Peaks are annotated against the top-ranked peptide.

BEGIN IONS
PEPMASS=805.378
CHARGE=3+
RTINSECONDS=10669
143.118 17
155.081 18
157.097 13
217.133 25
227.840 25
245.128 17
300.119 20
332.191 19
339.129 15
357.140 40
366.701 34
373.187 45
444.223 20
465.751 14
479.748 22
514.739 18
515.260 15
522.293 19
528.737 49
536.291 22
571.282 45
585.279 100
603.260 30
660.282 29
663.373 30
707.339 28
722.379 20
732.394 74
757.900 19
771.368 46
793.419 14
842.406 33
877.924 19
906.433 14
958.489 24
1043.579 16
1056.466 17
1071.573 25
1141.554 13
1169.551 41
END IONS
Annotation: 603.260: y6, 660.282: y7 +G, 663.373: b3 +(tmtpro)-RSD, 332.191: b3++, 1056.466: b6 +S(ph)PE, 528.737: b6++, 1169.551: b7 +I, 585.279: b7++, 707.339: b9++ +PF, 771.368: b10++ +Q, 842.406: b12++ +AA, 877.924: b13++ +A, 906.433: b14++ +G, 732.394: b4-H3PO4, 366.701: b4-H3PO4++, 958.489: b6-H3PO4, 479.748: b6-H3PO4++, 1071.573: b7-H3PO4, 536.291: b7-H3PO4++, 722.379: b10-H3PO4++, 757.900: b11-H3PO4++, 793.419: b12-H3PO4++, 1141.554: a7, 155.081: GP internal, 217.133: PF-CO internal, 245.128: PF internal, 300.119: PSD internal, 357.140: GPSD internal, 373.187: PFQ internal, 444.223: PFQA internal, 515.260: PFQAA internal
Peptide matches:
* (tmtpro)-RSDS(ph)PEIPFQAAAGPSDGLD 99%
Elemental formula: C94[13C]7H158N25[15N]2O39P; Calculated mass: 2413.1123 Da; Matched intensity: 84%; Cleavages seen: 8 of 19; Source protein: TP53-binding protein 1 (TP53BP1, Q12888); Residues: 1459-1478; Protein's organism: Homo sapiens; Measured neutral mass: 2413.112 Da; Peptide ends: one end was not made by the enzyme

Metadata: The biological source of the sample is Homo sapiens. Conditions of this sample: method: TMTpro 18-plex, Orbitrap HCD MS2. Digest: trypsin. Precursors were fragmented using HCD.